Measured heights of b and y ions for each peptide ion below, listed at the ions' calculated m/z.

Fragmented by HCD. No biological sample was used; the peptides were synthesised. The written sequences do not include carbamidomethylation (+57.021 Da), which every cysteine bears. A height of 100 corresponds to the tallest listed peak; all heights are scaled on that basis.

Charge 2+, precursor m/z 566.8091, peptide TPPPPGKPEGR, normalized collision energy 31
175.119 3 y1
199.108 27 b2
232.140 6 y2
296.160 9 b3
370.706 12 y7(2+)
419.233 42 y8(2+)
458.236 2 y4
467.759 100 y9(2+)
516.285 36 y10(2+)
643.352 3 y6
740.405 13 y7
837.458 29 y8
934.510 78 y9

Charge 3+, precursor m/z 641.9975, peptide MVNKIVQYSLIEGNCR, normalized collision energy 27
175.119 12 y1
231.116 7 b2
335.150 2 y2
345.159 2 b3
374.674 7 y6(2+)
407.236 8 b7(2+)
449.193 4 y3
473.254 3 b4
488.768 7 b8(2+)
506.214 63 y4
532.284 14 b9(2+)
586.338 5 b5
635.257 100 y5
685.407 8 b6
748.341 64 y6
813.465 12 b7
847.438 8 y14(2+)
861.425 23 y7
896.972 2 y15(2+)
948.457 12 y8
976.528 6 b8
1063.560 10 b9
1111.520 8 y9
1176.645 15 b10
1289.729 2 b11

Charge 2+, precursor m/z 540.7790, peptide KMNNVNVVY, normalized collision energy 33
182.081 73 y1
260.143 1 b2
281.150 29 y2
294.152 7 b5(2+)
351.174 17 b6(2+)
374.186 3 b3
400.708 7 b7(2+)
488.229 17 b4
587.297 29 b5
701.340 73 b6
800.408 100 b7
899.477 19 b8

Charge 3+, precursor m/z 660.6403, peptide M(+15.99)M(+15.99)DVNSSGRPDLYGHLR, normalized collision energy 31
175.119 15 y1
213.135 1 y3(2+)
241.645 1 y4(2+)
288.203 2 y2
295.078 18 b2
323.177 1 y5(2+)
379.719 1 y6(2+)
410.105 14 b3
425.262 2 y3
482.283 6 y4
485.759 3 y8(2+)
505.705 1 b9(2+)
509.173 6 b4
563.809 2 y9(2+)
592.320 12 y10(2+)
611.745 1 b11(2+)
623.216 1 b5
635.836 22 y11(2+)
645.347 5 y5
679.352 46 y12(2+)
710.248 1 b6
736.374 100 y13(2+)
758.431 21 y6
785.908 57 y14(2+)
843.421 82 y15(2+)
873.458 1 y7
916.939 7 y16(2+)
970.510 12 y8

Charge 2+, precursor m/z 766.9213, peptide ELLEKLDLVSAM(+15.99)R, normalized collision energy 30
175.119 12 y1
243.134 100 b2
322.154 3 y2
356.218 29 b3
393.191 7 y3
480.223 43 y4
485.261 22 b4
524.795 36 y9(2+)
579.292 28 y5
589.316 24 y10(2+)
613.356 9 b5
645.858 38 y11(2+)
692.376 34 y6
702.400 17 y12(2+)
807.403 78 y7
841.467 17 b7
920.487 88 y8
954.551 7 b8
1048.582 40 y9
1053.619 8 b9
1177.625 26 y10
1211.688 1 b11
1290.709 8 y11

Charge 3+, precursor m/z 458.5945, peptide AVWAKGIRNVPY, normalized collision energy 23
171.113 12 b2
182.081 2 y1
279.134 23 y2
357.192 2 b3
378.202 1 y3
409.730 1 y7(2+)
428.229 2 b4
441.769 1 b8(2+)
473.777 4 y8(2+)
498.791 5 b9(2+)
509.296 7 y9(2+)
548.325 47 b10(2+)
556.324 1 b5
596.851 4 b11(2+)
602.335 100 y10(2+)
648.346 1 y5
651.870 4 y11(2+)
761.430 1 y6
818.452 3 y7
946.547 1 y8
996.574 1 b9
1017.584 1 y9

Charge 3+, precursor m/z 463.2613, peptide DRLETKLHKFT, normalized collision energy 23
120.066 25 y1
266.648 7 y4(2+)
267.134 28 y2
272.135 2 b2
323.190 33 y5(2+)
372.206 8 b6(2+)
385.219 3 b3
387.237 7 y6(2+)
395.229 15 y3
428.748 23 b7(2+)
437.761 100 y7(2+)
497.277 32 b8(2+)
514.262 71 b4
532.288 35 y4
558.824 4 y9(2+)
561.325 75 b9(2+)
615.310 23 b5
634.859 72 b10(2+)
645.372 23 y5
743.405 17 b6
856.489 3 b7

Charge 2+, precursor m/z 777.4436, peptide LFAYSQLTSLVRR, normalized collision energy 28
175.119 100 y1
261.160 85 b2
331.220 10 y2
332.197 73 b3
611.849 18 y10(2+)
630.405 13 y5
647.367 33 y11(2+)
710.351 14 b6
720.902 15 y12(2+)
731.452 18 y6
844.536 13 y7
1379.768 55 b12

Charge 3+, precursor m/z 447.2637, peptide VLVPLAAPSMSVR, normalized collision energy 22
175.119 24 y1
213.160 100 b2
312.228 22 b3
338.676 50 y6(2+)
514.781 59 y10(2+)
564.316 51 y11(2+)
676.345 64 y6
818.419 27 y8

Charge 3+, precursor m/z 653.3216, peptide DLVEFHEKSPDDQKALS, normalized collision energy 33
106.050 7 y1
110.071 11 H immonium
219.134 12 y2
229.118 100 b2
290.171 1 y3
328.187 19 b3
418.266 7 y4
437.219 17 y8(2+)
457.229 8 b4
480.735 2 y9(2+)
544.783 2 y10(2+)
546.325 7 y5
591.793 1 b10(2+)
604.298 2 b5
609.304 6 y11(2+)
649.307 2 b11(2+)
661.352 4 y6
677.833 9 y12(2+)
706.820 13 b12(2+)
741.357 4 b6
751.368 9 y13(2+)
770.849 2 b13(2+)
776.378 4 y7
815.889 11 y14(2+)
834.897 2 b14(2+)
865.423 14 y15(2+)
870.399 11 b7
870.415 11 b15(2+)
873.431 9 y8
926.957 1 b16(2+)
960.463 4 y9
998.494 2 b8
1088.558 3 y10
1217.601 2 y11

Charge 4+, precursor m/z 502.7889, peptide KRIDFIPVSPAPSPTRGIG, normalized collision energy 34
189.123 1 y2
257.161 2 b4(2+)
285.203 1 b2
290.845 1 b7(3+)
300.677 42 y6(2+)
330.695 5 b5(2+)
344.193 3 y7(2+)
352.878 1 b9(3+)
385.229 2 b10(3+)
387.237 22 b6(2+)
392.719 70 y8(2+)
398.287 1 b3
402.246 3 y4
428.238 1 y9(2+)
435.763 17 b7(2+)
470.270 5 b13(3+)
476.764 3 y10(2+)
485.298 18 b8(2+)
503.294 17 y5
513.314 11 b4
528.814 42 b9(2+)
577.340 9 b10(2+)
600.346 100 y6
612.859 15 b11(2+)
618.341 3 y13(2+)
660.383 17 b5
661.385 6 b12(2+)
687.378 33 y7
748.417 1 y15(2+)
773.467 33 b6
784.431 64 y8
855.468 3 y9
870.520 2 b7
952.521 4 y10
969.588 5 b8
1056.620 4 b9

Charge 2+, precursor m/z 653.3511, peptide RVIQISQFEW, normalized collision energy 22
205.097 100 y1
334.140 10 y2
369.261 8 b3
413.251 2 b7(2+)
481.208 9 y3
486.785 12 b8(2+)
497.319 6 b4
609.267 3 y4
610.404 30 b5
696.299 14 y5
697.436 8 b6
809.383 2 y6
825.494 27 b7
937.441 3 y7
972.562 29 b8

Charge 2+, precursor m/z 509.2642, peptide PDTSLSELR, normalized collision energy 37
175.119 35 y1
213.087 73 b2
288.203 47 y2
314.135 14 b3
401.167 5 b4
417.246 6 y3
504.278 38 y4
617.362 31 y5
704.394 52 y6
805.441 96 y7
920.468 100 y8

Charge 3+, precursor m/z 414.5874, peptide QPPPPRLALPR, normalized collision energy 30
175.119 2 y1
226.119 1 b2
272.172 1 y2
363.243 1 y6(2+)
385.256 1 y3
411.769 7 y7(2+)
456.293 2 y4
460.295 50 y8(2+)
508.822 100 y9(2+)
557.348 1 y10(2+)
569.377 3 y5
822.531 1 y7